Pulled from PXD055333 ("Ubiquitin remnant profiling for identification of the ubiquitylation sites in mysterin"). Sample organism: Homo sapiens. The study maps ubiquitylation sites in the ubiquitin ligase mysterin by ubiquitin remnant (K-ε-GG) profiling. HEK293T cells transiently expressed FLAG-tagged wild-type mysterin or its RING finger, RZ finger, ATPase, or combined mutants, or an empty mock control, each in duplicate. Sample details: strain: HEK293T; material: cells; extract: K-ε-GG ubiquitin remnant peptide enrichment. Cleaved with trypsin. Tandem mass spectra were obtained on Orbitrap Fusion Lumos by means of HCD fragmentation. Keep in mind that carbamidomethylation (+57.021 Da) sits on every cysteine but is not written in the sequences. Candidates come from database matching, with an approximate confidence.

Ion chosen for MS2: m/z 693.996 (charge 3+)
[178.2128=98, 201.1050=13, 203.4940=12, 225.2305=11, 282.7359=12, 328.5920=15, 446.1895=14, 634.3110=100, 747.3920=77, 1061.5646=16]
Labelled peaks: 634.3110 (y4); 747.3920 (y5 +L); 1061.5646 (y8 +SNL); 201.1050 (a2)
Sequence: MPDFNSQAQSNLLGK[GG]CR
Confidence: tentative, 60%
Competing matches: none of these (tentative, 40%)